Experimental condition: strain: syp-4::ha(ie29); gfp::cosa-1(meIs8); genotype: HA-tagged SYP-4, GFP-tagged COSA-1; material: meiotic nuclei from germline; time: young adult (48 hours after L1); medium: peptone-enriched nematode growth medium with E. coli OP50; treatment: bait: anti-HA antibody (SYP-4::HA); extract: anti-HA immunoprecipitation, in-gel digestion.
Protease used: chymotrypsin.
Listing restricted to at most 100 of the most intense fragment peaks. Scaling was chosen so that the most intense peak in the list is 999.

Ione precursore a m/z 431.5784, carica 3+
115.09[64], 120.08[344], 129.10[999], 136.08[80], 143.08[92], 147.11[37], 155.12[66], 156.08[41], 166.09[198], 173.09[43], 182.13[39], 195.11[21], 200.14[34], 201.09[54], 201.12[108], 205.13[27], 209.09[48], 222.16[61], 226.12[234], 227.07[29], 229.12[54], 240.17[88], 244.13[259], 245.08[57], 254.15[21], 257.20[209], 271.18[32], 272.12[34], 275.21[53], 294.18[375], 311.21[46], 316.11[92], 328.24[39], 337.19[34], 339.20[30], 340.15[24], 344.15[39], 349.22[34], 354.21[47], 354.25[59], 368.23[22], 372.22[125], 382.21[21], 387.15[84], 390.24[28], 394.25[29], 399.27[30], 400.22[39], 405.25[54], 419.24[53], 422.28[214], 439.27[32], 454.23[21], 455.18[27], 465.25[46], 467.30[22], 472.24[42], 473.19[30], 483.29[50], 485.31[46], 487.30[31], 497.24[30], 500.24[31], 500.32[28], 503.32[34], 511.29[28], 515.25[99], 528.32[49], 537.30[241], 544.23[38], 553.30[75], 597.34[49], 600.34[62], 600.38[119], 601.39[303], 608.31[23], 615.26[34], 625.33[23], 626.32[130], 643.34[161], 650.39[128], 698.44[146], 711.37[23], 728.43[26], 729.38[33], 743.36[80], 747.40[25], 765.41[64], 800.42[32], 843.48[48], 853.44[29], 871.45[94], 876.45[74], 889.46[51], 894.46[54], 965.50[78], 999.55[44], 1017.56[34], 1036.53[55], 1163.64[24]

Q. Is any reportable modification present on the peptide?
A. No, none.

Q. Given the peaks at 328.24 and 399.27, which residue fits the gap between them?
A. Observed difference: 71.03. Matching residue: alanine (A). Residue mass: 71.04.

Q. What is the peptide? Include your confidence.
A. KKAAEDLDKKF - 0.99

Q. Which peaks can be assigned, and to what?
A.
internal AA-CO 115.09
immonium F 120.08
b2++ 129.10
internal AA 143.08
y1+ 166.09
internal AE-CO 173.09
b4++ 200.14
internal AE 201.09
internal DL-CO 201.12
internal ED-H2O 227.07
internal DL 229.12
b2-NH3+ 240.17
internal DK 244.13
internal ED 245.08
b2+ 257.20
internal KAA 271.18
internal AAE 272.12
y2+ 294.18
b3-NH3+ 311.21
internal AED 316.11
b3+ 328.24
internal DLD 344.15
internal DKK 372.22
internal AAED 387.15
b4+ 399.27
internal KAAE 400.22
y3-NH3+ 405.25
y3+ 422.28
internal DLDK 472.24
internal EDLD 473.19
internal LDKK 485.31
a5+ 500.32
b5-NH3+ 511.29
b5+ 528.32
y4+ 537.30
b6-H2O+ 625.33
b6-NH3+ 626.32
b6+ 643.34
y5+ 650.39
y6-H2O+ 747.40
y6+ 765.41
b8-H2O+ 853.44
b8+ 871.45
y7-H2O+ 876.45
y7+ 894.46
y8+ 965.50
b9+ 999.55
y9+ 1036.53

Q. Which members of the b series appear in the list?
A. b2, b3, b4, b5, b6, b8 and b9.

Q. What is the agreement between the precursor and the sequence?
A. The deviation from the calculated m/z of 431.5785 is -0.2 ppm.